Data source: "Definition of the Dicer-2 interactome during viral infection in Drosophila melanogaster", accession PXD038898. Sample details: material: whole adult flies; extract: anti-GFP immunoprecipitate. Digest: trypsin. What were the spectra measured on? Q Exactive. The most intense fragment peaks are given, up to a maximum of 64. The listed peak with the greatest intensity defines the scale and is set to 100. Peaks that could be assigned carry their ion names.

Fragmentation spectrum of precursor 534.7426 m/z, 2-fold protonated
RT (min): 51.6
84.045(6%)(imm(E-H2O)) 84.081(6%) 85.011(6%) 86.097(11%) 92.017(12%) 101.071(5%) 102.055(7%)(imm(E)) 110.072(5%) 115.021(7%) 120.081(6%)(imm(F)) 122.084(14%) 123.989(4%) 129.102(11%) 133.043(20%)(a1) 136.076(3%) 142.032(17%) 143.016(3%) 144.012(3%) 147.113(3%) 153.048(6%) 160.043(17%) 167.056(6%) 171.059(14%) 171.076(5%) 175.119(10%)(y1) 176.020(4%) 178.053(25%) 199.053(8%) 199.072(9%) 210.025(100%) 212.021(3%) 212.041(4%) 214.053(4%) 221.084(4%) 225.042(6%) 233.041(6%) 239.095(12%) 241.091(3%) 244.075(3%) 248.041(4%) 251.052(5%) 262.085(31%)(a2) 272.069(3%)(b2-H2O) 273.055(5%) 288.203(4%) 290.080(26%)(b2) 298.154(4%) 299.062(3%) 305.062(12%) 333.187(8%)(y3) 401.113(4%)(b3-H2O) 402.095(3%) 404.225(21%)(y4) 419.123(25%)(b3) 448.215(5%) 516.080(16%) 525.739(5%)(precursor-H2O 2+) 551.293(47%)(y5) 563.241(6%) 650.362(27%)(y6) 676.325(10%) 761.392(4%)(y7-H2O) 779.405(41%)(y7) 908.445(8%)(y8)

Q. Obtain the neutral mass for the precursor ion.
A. It comes to 1067.471 Da, via (m/z − 1.00728) × 2.

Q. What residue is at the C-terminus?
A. R, arginine.

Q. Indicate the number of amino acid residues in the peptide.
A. A total of 9 residues.

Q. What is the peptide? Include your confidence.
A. C[Carbamidomethyl]EEVFAGTR
Chance of being right: 99%

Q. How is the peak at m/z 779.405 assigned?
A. It is y7 at m/z 779.405: the last 7 residues (EVFAGTR), charge 1+.

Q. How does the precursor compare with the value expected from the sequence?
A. Computed m/z 534.7426, giving 0.0 ppm error.

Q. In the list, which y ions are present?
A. y1, y3, y4, y5, y6, y7 and y8.

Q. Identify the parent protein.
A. LD24714p (Prp40, Q9VQK5), residues 322 to 330.